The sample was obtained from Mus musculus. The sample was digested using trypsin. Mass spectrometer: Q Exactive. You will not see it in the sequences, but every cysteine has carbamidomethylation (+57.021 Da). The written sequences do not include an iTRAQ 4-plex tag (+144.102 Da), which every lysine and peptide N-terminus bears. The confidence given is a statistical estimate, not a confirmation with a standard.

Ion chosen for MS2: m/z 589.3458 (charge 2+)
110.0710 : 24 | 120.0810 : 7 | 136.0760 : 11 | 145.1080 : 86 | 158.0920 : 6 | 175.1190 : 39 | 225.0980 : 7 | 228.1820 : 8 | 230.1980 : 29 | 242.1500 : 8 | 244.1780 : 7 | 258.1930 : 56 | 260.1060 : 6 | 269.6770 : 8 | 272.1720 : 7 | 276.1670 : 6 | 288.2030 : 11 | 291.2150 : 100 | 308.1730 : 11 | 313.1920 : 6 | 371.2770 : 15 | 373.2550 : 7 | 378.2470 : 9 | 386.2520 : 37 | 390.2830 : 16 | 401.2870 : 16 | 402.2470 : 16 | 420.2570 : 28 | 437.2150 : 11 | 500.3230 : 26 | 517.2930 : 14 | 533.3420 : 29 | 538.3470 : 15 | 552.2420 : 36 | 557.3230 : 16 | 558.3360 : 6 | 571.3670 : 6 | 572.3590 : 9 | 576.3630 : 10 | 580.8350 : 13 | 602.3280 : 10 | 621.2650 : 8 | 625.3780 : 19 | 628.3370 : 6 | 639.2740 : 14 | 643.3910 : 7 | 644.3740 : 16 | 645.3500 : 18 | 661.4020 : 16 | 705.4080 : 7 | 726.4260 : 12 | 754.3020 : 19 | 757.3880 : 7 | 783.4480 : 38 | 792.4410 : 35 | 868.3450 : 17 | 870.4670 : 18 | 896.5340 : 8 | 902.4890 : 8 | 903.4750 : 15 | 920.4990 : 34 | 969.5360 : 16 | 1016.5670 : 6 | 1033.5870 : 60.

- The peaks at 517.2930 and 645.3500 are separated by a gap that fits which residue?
  A residue mass of 128.0586, that of glutamine (Q), matches the observed gap of 128.0570.

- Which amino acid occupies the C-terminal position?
  K = lysine.

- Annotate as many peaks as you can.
  291.22 = y1; 145.11 = intact tag; 258.19 = b1; 386.25 = b2; 792.44 = y5; 920.50 = y6; 533.34 = y3; 230.20 = a1; 420.26 = y2; 645.35 = b4; 661.40 = y4; 644.37 = y4-NH3; 402.25 = y2-H2O; 903.48 = y6-NH3; 517.29 = b3; 580.84 = precursor-NH3++; 902.49 = y6-H2O; 242.15 = QL internal; 643.39 = y4-H2O; 260.11 = QM internal

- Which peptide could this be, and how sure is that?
  LQMQLEK
Match confidence: 99%